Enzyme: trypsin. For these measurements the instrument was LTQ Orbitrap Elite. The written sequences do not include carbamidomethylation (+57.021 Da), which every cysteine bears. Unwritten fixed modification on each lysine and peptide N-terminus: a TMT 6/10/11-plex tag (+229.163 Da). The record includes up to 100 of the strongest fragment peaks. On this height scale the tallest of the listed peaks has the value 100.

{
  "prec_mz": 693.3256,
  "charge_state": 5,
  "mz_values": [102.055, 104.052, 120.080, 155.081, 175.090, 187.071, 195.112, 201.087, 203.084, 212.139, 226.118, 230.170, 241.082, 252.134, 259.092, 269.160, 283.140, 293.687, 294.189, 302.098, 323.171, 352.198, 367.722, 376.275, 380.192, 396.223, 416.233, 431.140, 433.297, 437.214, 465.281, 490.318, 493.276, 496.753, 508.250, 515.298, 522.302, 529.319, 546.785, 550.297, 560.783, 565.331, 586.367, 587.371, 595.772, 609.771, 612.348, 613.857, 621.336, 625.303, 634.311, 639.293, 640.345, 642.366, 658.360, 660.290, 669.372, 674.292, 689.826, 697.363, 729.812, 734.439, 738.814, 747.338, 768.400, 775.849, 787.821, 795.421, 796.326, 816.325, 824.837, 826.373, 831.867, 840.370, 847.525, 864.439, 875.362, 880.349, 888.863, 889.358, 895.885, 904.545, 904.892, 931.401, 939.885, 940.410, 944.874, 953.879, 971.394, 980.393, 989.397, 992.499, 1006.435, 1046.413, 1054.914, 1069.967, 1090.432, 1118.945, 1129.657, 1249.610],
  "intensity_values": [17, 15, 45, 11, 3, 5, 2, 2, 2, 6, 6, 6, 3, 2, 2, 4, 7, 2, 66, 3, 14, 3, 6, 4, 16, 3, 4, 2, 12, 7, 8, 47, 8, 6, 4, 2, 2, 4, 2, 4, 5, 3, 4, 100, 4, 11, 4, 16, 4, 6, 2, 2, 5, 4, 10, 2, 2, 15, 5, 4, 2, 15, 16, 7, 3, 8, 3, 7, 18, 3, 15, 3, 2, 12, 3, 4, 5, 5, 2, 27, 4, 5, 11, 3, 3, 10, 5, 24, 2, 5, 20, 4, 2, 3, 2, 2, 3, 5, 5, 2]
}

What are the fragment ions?
376.275 (y1) | 433.297 (y2) | 490.318 (y3) | 587.371 (y4) | 294.189 (y4(2+)) | 734.439 (y5) | 367.722 (y5(2+)) | 847.525 (y6) | 904.545 (y7) | 1129.657 (y9) | 565.331 (y9(2+)) | 613.857 (y10(2+)) | 642.366 (y11(2+)) | 416.233 (b2) | 529.319 (b3) | 658.360 (b4) | 795.421 (b5) | 609.771 (b8(2+)) | 674.292 (b9(2+)) | 738.814 (b10(2+)) | 796.326 (b11(2+)) | 824.837 (b12(2+)) | 889.358 (b13(2+)) | 953.879 (b14(2+)) | 989.397 (b15(2+)) | 1054.914 (b16(2+)) | 1090.432 (b17(2+)) | 1118.945 (b18(2+)) | 669.372 (y12-NH3(2+)) | 640.345 (b4-H2O) | 864.439 (b6-H3PO4) | 992.499 (b7-H3PO4) | 496.753 (b7-H3PO4(2+)) | 560.783 (b8-H3PO4(2+)) | 1249.610 (b9-H3PO4) | 625.303 (b9-H3PO4(2+)) | 689.826 (b10-H3PO4(2+)) | 729.812 (b10-H2O(2+)) | 747.338 (b11-H3PO4(2+)) | 775.849 (b12-H3PO4(2+)) | 816.325 (b12-NH3(2+)) | 840.370 (b13-H3PO4(2+)) | 880.349 (b13-H2O(2+)) | 904.892 (b14-H3PO4(2+)) | 944.874 (b14-H2O(2+)) | 940.410 (b15-H3PO4(2+)) | 980.393 (b15-H2O(2+)) | 1046.413 (b16-NH3(2+)) | 1069.967 (b18-H3PO4(2+)) | 155.081 (GP internal) | 175.090 (AM-CO internal) | 187.071 (GE internal) | 195.112 (PP internal) | 201.087 (EA internal) | 203.084 (AM internal) | 226.118 (PQ internal) | 241.082 (EE-H2O internal) | 252.134 (GPP internal) | 259.092 (EE internal) | 283.140 (PQG internal) | 302.098 (EDG internal) | 323.171 (PPQ internal) | 380.192 (LEH internal) | 396.223 (PQGL internal) | 431.140 (EEDG internal) | 493.276 (PPQGL internal) | 102.055 (imm. E) | 104.052 (imm. M) | 120.080 (imm. F) | 230.170 (tag ion)

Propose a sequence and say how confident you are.
#1 GELEHS(ph)QQEEDGEEAMAGPPQGLFPGGK - very strong, 99%